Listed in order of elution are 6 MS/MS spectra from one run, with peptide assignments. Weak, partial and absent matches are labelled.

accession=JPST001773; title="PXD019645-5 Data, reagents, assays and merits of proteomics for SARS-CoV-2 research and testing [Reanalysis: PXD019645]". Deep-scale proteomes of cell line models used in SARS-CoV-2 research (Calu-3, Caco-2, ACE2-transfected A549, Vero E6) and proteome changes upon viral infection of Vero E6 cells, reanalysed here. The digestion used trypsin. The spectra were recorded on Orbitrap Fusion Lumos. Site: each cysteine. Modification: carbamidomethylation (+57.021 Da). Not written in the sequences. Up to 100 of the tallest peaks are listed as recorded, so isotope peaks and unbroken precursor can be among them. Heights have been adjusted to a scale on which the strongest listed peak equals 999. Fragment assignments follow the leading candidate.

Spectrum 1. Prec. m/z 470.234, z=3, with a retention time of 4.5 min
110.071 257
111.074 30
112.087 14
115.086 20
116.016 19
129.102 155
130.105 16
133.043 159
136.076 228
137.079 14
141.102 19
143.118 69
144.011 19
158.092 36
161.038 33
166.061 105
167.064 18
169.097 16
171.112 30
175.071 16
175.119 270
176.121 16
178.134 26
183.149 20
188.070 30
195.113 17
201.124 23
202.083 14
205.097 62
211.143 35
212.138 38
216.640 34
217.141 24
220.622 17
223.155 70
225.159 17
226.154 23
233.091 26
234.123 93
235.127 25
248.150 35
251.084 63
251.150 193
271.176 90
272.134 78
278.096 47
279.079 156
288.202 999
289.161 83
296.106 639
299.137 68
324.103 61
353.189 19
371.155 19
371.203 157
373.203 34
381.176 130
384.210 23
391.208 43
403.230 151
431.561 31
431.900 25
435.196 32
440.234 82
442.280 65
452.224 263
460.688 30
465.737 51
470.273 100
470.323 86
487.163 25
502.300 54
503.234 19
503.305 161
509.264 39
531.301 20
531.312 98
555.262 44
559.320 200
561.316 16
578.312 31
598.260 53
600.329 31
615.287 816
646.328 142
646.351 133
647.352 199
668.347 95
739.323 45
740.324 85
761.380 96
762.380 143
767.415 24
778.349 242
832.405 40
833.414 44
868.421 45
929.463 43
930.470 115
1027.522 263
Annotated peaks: no assignments
Best hit: unassigned

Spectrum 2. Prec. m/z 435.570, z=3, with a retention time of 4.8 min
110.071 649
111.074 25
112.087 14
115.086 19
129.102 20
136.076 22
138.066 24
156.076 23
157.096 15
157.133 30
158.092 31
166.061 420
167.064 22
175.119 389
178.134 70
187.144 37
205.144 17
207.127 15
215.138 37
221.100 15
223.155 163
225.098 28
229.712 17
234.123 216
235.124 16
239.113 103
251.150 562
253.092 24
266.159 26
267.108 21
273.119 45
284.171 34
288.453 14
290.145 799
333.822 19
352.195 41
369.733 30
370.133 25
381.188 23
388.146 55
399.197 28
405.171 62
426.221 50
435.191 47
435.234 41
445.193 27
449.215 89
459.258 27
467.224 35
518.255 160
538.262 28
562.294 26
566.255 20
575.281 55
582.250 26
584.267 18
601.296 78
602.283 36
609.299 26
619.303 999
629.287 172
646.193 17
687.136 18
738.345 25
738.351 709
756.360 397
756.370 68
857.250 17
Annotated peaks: no assignments
Best hit: no confident match

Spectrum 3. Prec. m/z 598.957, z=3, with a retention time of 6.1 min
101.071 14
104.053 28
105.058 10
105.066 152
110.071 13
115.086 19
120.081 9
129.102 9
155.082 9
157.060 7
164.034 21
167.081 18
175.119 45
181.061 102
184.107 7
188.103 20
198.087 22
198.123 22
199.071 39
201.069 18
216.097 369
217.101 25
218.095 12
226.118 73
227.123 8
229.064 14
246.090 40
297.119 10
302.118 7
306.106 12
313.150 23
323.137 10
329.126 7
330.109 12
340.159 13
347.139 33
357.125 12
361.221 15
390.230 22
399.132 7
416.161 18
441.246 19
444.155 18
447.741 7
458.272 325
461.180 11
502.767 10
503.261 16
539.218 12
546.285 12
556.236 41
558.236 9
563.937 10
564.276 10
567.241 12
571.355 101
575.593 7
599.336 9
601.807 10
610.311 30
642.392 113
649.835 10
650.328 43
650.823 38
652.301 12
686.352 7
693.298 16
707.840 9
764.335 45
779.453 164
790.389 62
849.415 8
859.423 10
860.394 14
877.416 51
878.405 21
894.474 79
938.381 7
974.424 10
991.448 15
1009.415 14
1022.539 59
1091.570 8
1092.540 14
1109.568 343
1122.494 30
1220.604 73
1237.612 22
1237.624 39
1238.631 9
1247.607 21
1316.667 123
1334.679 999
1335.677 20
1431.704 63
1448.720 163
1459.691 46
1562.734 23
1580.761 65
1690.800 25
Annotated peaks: no assignments
Best hit: unidentified

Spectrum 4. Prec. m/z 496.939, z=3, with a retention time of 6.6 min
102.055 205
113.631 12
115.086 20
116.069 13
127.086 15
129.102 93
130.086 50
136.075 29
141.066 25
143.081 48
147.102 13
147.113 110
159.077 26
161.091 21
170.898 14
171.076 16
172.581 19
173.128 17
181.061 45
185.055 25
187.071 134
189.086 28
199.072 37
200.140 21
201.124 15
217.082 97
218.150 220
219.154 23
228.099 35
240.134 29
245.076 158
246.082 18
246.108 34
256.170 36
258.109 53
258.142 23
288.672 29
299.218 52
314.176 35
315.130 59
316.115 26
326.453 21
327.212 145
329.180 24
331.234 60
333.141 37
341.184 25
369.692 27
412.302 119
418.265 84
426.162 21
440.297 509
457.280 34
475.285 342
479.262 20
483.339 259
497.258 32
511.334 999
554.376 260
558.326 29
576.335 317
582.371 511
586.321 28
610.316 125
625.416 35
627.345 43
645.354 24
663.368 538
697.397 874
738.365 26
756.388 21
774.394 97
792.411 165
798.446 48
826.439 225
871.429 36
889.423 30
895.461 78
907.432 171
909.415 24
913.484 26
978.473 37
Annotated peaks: no assignments
Best hit: unassigned

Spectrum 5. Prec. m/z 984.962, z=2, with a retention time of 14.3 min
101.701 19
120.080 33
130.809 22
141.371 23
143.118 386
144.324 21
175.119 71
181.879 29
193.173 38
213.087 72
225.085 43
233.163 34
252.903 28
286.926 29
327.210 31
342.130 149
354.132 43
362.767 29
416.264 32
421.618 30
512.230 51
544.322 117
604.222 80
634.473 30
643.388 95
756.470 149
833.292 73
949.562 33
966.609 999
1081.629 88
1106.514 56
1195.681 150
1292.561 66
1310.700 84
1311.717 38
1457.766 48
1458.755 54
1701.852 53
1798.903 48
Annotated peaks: no assignments
Best hit: no confident match

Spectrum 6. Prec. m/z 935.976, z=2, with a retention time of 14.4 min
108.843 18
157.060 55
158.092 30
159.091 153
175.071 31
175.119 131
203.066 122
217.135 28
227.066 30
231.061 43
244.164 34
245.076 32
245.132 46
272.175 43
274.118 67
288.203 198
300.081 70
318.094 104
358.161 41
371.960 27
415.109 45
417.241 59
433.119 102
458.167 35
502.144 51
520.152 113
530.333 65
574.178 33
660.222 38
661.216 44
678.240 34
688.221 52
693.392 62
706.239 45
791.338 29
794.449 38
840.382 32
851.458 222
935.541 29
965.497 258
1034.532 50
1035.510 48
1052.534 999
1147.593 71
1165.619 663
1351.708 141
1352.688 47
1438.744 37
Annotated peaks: [(158.092, "y(1)-NH3"), (175.119, "y(1)"), (272.175, "y(2)"), (851.458, "y(7)"), (965.497, "y(8)"), (1034.532, "y(9)-H2O"), (1035.510, "y(9)-NH3"), (1052.534, "y(9)"), (1351.708, "y(12)")]
Best hit: FRSELVSSNPFSFTPR (confidence 65%)